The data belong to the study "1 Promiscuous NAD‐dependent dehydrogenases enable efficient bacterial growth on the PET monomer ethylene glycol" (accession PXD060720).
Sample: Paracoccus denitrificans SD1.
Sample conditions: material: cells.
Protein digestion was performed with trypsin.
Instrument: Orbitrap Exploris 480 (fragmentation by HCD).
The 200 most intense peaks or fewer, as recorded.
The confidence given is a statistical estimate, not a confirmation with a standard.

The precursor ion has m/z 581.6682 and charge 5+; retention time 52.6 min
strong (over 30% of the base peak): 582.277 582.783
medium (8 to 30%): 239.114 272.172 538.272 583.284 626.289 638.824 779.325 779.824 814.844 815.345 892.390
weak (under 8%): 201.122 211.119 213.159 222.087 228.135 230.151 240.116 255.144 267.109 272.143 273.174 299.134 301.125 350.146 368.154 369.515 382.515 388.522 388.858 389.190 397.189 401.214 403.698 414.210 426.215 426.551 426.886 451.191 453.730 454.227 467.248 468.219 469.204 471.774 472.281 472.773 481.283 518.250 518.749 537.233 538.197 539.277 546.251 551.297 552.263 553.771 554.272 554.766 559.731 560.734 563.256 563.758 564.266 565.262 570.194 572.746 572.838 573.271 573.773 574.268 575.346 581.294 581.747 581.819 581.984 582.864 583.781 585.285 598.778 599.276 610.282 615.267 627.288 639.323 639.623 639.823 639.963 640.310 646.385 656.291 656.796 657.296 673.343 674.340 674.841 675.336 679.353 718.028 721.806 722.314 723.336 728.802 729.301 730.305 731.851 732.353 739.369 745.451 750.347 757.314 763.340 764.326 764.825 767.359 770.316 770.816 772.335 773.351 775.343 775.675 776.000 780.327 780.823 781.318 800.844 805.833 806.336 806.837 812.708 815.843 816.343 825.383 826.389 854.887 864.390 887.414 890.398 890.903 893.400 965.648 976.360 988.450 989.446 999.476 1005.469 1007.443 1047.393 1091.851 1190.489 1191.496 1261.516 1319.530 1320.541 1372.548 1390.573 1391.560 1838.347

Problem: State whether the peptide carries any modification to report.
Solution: No modification to report.

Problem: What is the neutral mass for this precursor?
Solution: Evaluating 5 × (m/z − 1.00728) gives 2903.305 Da.

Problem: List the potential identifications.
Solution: THETIGWYHADMDALGAERPDHEPR (0.99)

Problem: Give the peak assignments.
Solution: y2 272.172, y3 401.214, y4 538.272, y6 750.347, y7++ 453.730, y8++ 518.250, y9++ 553.771, y9+++ 369.515, y10+++ 388.522, y11++ 638.824, y11+++ 426.215, y12++ 674.340, y13++ 731.851, y15++ 854.887, y16++ 890.398, y17+++ 639.623, y21+++ 812.708, b2 239.114, b3 368.154, b4 469.204, b7 825.383, b8 988.450, b9++ 563.256, b10++ 598.778, b11++ 656.291, b12++ 721.806, b13++ 779.325, b14++ 814.844, y2-NH3 255.144, y10-H2O++ 573.271, y10-NH3++ 573.773, y13-NH3++ 723.336, b3-H2O 350.146, b4-H2O 451.191, b13-H2O++ 770.316, b14-H2O++ 805.833, a2 211.119, internal-HE 267.109, internal-GAER 414.210, b2 M+1 240.116, y2 M+1 273.174, y10+++ M+1 388.858, y10+++ M+2 389.190, y11+++ M+1 426.551, y11+++ M+2 426.886, y7++ M+1 454.227, y8++ M+1 518.749, y4 M+1 539.277, y9++ M+1 554.272, b9++ M+1 563.758, b10++ M+1 599.276, y11++ M+1 639.323, y11++ M+2 639.823, y17+++ M+1 639.963, b11++ M+1 656.796, b11++ M+2 657.296, y12++ M+1 674.841, b12++ M+1 722.314, y13++ M+1 732.353, b13-H2O++ M+1 770.816, b13++ M+1 779.824, b13++ M+2 780.327, b13++ M+3 780.823, b14-H2O++ M+1 806.336, b14-H2O++ M+2 806.837, b14++ M+1 815.345, b14++ M+2 815.843, b14++ M+3 816.343, b7 M+1 826.389, y16++ M+1 890.903, b8 M+1 989.446

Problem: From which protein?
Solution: Cysteine--tRNA ligase (cysS, A1B9D5), residues 102 to 126.

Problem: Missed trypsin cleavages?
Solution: Zero.

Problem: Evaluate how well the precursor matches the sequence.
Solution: Error 0.0 ppm vs. calculated m/z 581.6682.

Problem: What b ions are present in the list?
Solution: b2, b3, b4, b7, b8, b9, b10, b11, b12, b13 and b14.